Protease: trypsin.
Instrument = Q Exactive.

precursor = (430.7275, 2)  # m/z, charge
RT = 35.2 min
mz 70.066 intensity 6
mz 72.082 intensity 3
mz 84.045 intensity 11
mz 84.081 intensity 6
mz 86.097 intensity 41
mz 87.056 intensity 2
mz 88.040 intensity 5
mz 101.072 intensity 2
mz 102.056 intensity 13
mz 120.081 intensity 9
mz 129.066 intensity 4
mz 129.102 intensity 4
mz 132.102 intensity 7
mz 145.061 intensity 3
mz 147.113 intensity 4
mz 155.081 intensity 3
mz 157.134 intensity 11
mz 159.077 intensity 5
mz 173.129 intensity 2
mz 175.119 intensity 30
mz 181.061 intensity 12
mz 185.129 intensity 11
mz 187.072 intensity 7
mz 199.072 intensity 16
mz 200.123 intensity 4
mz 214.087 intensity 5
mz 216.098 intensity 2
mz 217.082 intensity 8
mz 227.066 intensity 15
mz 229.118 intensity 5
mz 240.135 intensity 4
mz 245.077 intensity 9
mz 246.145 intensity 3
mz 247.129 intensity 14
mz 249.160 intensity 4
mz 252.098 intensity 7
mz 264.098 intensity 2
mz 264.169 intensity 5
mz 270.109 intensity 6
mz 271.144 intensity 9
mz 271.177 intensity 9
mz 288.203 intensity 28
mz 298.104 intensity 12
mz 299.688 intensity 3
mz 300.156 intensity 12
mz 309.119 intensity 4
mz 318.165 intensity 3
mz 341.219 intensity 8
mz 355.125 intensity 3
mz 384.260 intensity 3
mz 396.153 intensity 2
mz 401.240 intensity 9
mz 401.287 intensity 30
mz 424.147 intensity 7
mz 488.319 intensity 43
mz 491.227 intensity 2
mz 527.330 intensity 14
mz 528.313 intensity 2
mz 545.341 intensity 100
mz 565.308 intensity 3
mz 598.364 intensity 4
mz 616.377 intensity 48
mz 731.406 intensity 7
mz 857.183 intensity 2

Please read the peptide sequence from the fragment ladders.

With m/z 430.7275 and charge 2+, the precursor has a neutral mass of 859.440 Da.

y ions: C-terminus first, starting mass water plus a proton (19.018):
y1 175.119: +156.101 = R
y2 288.203: +113.084 = L/I
y3 401.287: +113.084 = L/I
y4 488.319: +87.032 = S
y5 545.341: +57.022 = G
y6 616.377: +71.036 = A
y7 731.406: +115.029 = D
Whole peptide (MH+) minus the last y ion: 129.04 = E

The spectrum is assigned to EDAGSLLR, calculated mass 859.440 Da. The masses do not tell L from I, so that choice is not read from the ladders.

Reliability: 99%
Peak labels: 175.119 [y_1], 288.203 [y_2], 401.287 [y_3], 488.319 [y_4], 545.341 [y_5], 616.377 [y_6], 731.406 [y_7], 245.077 [b_2], 271.177 [y_2-NH3], 384.260 [y_3-NH3], 527.330 [y_5-H2O], 528.313 [y_5-NH3], 264.169 [y_5-H2O^2], 598.364 [y_6-H2O], 299.688 [y_6-H2O^2], 227.066 [b_2-H2O], 298.104 [b_3-H2O], 355.125 [b_4-H2O], 102.056 [a_1], 217.082 [a_2], 101.072 [internal AG-CO], 129.066 [internal AG], 145.061 [internal GS], 159.077 [internal DA-CO], 187.072 [internal DA], 216.098 [internal AGS], 84.045 [E-H2O immonium], 86.097 [L/I immonium], 88.040 [D immonium]